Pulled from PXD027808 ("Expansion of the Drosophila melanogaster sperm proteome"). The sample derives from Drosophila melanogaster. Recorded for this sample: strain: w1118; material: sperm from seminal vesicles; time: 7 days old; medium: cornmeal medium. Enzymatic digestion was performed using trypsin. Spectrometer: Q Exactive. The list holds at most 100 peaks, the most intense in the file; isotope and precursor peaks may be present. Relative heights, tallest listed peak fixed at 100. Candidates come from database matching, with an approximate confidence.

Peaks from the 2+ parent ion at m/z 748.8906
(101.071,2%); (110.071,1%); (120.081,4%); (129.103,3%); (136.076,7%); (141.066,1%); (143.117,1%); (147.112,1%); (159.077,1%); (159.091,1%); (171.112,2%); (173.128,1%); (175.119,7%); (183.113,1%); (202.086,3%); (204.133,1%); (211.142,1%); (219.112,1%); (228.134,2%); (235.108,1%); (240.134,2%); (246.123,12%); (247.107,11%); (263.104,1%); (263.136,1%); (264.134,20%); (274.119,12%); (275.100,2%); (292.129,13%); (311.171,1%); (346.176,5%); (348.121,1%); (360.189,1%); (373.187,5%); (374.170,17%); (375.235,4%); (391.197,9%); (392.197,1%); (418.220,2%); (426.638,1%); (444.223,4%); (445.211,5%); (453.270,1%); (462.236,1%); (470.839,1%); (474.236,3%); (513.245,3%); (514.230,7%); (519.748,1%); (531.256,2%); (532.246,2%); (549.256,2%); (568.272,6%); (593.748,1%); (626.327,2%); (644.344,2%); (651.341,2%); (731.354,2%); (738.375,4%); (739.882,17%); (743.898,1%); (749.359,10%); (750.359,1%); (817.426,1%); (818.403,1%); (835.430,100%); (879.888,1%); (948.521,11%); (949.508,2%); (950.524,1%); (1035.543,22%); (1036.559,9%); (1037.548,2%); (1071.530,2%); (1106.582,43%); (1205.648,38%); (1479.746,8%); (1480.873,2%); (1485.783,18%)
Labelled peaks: 101.071 a1, 120.081 immonium F, 136.076 immonium Y, 141.066 int AS-H2O, 143.117 int VA-CO, 159.077 int AS, 171.112 int VA, 175.119 y1, 211.142 int LP, 235.108 int SF, 264.134 a2, 274.119 b2-H2O, 275.100 b2-NH3, 292.129 b2, 373.187 b3-H2O, 374.170 b3-NH3, 375.235 y3, 391.197 b3, 392.197 b3 isotope, 418.220 y7++, 444.223 b4-H2O, 445.211 b4-NH3, 462.236 b4, 531.256 b5-H2O, 644.344 b6-H2O, 651.341 y5, 738.375 y6, 739.882 parent-H2O++, 817.426 y7-H2O, 818.403 y7-NH3, 835.430 y7, 948.521 y8, 1035.543 y9, 1106.582 y10, 1205.648 y11
Potential peptides:
#1 QYVASLPSFESIR: high
Formula: C68H105N17O21
Error: -0.3 ppm
Share of listed intensity explained: 73%
Backbone bonds with an ion: 9 of 12
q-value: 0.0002
From protein: Apolipophorins (apolpp, Q9V496)
Location: 2624-2636
Neutral mass: 1495.767 Da
Residues the ladder does not order: Q1-Y2, F9-E10, S11-I12